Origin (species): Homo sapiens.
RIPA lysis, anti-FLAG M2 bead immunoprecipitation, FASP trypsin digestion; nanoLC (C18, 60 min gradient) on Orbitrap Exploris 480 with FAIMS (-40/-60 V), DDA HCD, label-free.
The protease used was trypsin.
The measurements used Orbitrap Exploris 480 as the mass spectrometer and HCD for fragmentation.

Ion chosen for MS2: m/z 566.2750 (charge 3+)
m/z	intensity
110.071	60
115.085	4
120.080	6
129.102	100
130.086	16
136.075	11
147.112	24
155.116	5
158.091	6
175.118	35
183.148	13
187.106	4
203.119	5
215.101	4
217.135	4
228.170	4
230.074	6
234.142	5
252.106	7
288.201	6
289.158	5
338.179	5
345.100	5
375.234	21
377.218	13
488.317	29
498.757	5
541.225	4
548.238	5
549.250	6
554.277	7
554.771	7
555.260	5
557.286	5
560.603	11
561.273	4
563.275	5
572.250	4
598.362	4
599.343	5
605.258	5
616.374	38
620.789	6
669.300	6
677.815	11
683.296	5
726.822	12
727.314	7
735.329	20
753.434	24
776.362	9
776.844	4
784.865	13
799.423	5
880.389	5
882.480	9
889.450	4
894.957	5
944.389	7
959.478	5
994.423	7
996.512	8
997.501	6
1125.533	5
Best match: KVDNDENEHQLSLR
Certainty: very strong, 99%
Could also be: none in contention
Mods: none; Theoretical neutral mass: 1695.8176 Da; Precursor error: -8.5 ppm; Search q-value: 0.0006; Specificity: one end was not made by the enzyme
Peak labels:
110.071	60	imm H
115.085	4	?
120.080	6	?
129.102	100	?
130.086	16	?
136.075	11	?
147.112	24	?
155.116	5	?
158.091	6	y1-17
175.118	35	y1
183.148	13	?
187.106	4	int VD-28
203.119	5	?
215.101	4	int VD
217.135	4	?
228.170	4	b2
230.074	6	int DN
234.142	5	?
252.106	7	?
288.201	6	y2
289.158	5	?
338.179	5	?
345.100	5	int DND
375.234	21	y3
377.218	13	y6^2
488.317	29	y4
498.757	5	y8^2
541.225	4	b9^2
548.238	5	?
549.250	6	?
554.277	7	y9-18^2
554.771	7	y9-17^2
555.260	5	?
557.286	5	?
560.603	11	precursor-17^3
561.273	4	?
563.275	5	y9^2
572.250	4	?
598.362	4	y5-18
599.343	5	y5-17
605.258	5	b10^2
616.374	38	y5
620.789	6	y10^2
669.300	6	y11-17^2
677.815	11	y11^2
683.296	5	b6-18
726.822	12	y12-17^2
727.314	7	?
735.329	20	y12^2
753.434	24	y6
776.362	9	y13-17^2
776.844	4	?
784.865	13	y13^2
799.423	5	?
880.389	5	?
882.480	9	y7
889.450	4	?
894.957	5	?
944.389	7	b8
959.478	5	?
994.423	7	?
996.512	8	y8
997.501	6	?
1125.533	5	?